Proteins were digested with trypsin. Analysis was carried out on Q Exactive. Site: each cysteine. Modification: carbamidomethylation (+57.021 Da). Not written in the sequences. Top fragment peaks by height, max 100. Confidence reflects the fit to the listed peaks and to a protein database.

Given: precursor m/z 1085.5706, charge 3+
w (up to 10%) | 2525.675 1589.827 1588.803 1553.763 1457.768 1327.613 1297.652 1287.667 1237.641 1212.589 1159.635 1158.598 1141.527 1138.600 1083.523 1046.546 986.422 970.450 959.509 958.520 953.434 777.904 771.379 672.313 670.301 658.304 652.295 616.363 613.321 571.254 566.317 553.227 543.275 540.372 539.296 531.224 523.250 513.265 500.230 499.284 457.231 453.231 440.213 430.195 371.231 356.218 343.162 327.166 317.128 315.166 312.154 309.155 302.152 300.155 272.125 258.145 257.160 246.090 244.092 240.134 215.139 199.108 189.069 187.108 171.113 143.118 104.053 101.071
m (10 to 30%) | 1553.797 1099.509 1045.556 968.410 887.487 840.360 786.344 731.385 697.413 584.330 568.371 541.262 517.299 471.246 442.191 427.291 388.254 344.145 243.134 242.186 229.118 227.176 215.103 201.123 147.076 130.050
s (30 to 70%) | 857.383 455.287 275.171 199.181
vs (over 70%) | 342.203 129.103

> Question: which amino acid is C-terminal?
Glutamine, i.e. Q.

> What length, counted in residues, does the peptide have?
Residues: 30.

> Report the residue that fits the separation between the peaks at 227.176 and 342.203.
The gap amounts to 115.027; the matching residue is aspartate (D) at residue mass 115.027.

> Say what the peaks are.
{"y1+ +Q": 147.08, "y2+ +K": 275.17, "y3+ +I": 388.25, "y4+ +E": 517.30, "y5+ +V": 616.36, "y6+ +D": 731.39, "y8+ +GV": 887.49, "y9+ +A": 958.52, "y10+ +S": 1045.56, "y12+ +EL": 1287.67, "b2+ +LI": 227.18, "b3+ +D": 342.20, "b4+ +I": 455.29, "b5+ +I": 568.37, "b6+ +E": 697.41, "b10+": 1138.60, "b14+": 1553.80, "y1-NH3+": 130.05, "y2-H2O+": 257.16, "y2-NH3+": 258.15, "y3-NH3+": 371.23, "y4-H2O+": 499.28, "y9-NH3++": 471.25, "a2+": 199.18, "a4+": 427.29, "a5+": 540.37, "int(GL-CO)": 143.12, "int(GL)": 171.11, "int(DV-CO)": 187.11, "int(MG)": 189.07, "int(PT)": 199.11, "int(LS)": 201.12, "int(DV)": 215.10, "int(IE-CO)": 215.14, "int(ID)": 229.12, "int(IK)": 242.19, "int(IE)": 243.13, "int(QD)": 244.09, "int(MN)": 246.09, "int(GVD)": 272.13, "int(GLE)": 300.16, "int(LMG)": 302.15, "int(PTQ-H2O)": 309.16, "int(SAGV)": 315.17, "int(MNA)": 317.13, "int(PTQ)": 327.17, "int(QDV)": 343.16, "int(DVE)": 344.15, "int(IIE)": 356.22, "int(PTQD)": 442.19, "int(DVEI)": 457.23, "int(PTQDV)": 541.26, "imm Q": 101.07, "imm M": 104.05}

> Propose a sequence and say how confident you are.
1. LIDIIEPTQDVMNALMGLELSAGVDVEIKQ, 99%

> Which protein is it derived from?
Small ribosomal subunit protein uS10 (rpsJ, A0A0B7H053, Treponema phagedenis), residues 73 to 102.

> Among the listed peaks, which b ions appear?
b2, b3, b4, b5, b6, b10 and b14.

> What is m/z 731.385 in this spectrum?
m/z 731.385 is due to y6+, that is, the last 6 residues (DVEIKQ), charge 1+.